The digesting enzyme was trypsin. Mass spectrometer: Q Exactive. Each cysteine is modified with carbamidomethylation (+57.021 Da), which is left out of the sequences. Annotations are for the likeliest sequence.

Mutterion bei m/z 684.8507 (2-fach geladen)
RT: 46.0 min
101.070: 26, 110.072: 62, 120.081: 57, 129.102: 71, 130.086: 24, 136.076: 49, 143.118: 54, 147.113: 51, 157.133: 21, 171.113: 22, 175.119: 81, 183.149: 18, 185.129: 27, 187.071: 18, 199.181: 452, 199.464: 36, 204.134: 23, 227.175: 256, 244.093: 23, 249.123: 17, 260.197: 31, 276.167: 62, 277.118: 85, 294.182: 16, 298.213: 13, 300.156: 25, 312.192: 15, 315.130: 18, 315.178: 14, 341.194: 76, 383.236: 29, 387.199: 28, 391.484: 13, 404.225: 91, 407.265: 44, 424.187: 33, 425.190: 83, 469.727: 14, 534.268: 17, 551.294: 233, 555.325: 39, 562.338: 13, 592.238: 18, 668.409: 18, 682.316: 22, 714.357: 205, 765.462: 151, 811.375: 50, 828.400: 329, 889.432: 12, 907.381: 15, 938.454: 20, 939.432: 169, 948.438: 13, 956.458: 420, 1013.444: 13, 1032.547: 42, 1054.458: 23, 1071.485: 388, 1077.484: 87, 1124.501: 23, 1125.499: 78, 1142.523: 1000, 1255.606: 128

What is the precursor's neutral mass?
Computed: 1367.687 Da. Method: (m/z − 1.00728) × 2.

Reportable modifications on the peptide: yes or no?
No modification to report.

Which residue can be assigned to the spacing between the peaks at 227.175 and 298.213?
The observed gap, 71.038, agrees with the residue mass of alanine (A), 71.037.

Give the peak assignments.
175.119 y1 +R, 276.167 y2 +T, 404.225 y3 +Q, 551.294 y4 +F, 714.357 y5 +Y, 828.400 y6 +N, 956.458 y7 +Q, 1071.485 y8 +D, 1142.523 y9 +A, 1255.606 y10 +L, 227.175 b2 +IL, 298.213 b3 +A, 387.199 y3-NH3, 534.268 y4-NH3, 811.375 y6-NH3, 938.454 y7-H2O, 939.432 y7-NH3, 469.727 y7-H2O++, 1054.458 y8-NH3, 1125.499 y9-NH3, 948.438 b8-NH3, 199.181 a2, 157.133 int LA-CO, 185.129 int LA, 187.071 int AD, 244.093 int DQ, 300.156 int LAD, 315.130 int ADQ, 101.070 immonium Q, 120.081 immonium F, 136.076 immonium Y

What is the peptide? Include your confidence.
ILADQNYFQTR (0.99)
Looks chimeric with: AVDSGQFKDEIVPITIHGK/3 at m/z 685.37, with 147.113 y1, 171.113 b2, 204.134 y2, 341.194 y3, 555.325 y5, 668.409 y6, 765.462 y7, 1077.484 b10